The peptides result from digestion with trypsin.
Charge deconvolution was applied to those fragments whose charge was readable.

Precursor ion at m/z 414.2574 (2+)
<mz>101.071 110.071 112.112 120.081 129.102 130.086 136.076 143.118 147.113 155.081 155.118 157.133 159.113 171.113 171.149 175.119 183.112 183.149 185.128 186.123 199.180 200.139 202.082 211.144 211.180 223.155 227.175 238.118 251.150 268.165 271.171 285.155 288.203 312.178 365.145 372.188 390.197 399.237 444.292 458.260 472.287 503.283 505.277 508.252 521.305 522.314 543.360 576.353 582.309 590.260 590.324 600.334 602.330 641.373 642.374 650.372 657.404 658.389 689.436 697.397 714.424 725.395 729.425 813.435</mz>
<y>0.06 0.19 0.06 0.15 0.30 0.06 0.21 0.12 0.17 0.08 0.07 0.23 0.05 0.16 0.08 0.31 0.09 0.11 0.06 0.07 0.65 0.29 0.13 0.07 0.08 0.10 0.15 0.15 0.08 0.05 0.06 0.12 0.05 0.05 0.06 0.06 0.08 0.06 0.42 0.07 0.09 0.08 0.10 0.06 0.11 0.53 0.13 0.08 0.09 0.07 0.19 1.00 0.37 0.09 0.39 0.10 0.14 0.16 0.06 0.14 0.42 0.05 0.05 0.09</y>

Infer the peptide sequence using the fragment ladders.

At charge 2+, a precursor m/z of 414.2574 gives a neutral mass of 826.500 Da.

The y-ion series, read from the C-terminus, with a start of 19.018 (water plus a proton):
y1 175.119: +156.101 = R
y2 288.203: +113.084 = L/I
y ion 444.292: +156.089 = a mass that would fit R, or G + V
y ion 543.360: +99.068 = V
y ion 657.404: +114.044 = N
y ion 714.424: +57.020 = G
From the last y ion to the whole peptide (MH+): 113.08 = L/I

With a proton (1.007) as the starting point, the b ladder from the N-terminus reads:
b2 171.113: +170.106 = a mass that would fit A + V, or G + L/I
b3 285.155: +114.042 = N

What the steps support is LGNV[156.089 Da]LR; they leave the rest open. L stands for leucine or isoleucine, which have the same mass.

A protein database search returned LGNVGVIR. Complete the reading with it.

- GV: calculated 156.090, observed 156.089
Its calculated mass is 826.502 Da, and the precursor gives 826.500.

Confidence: confident, 99%
Assignments:
714.424 y7
444.292 y4
175.119 y1
171.113 b2
697.397 y7-NH3
657.404 y6
543.360 y5
285.155 b3
143.118 a2
288.203 y2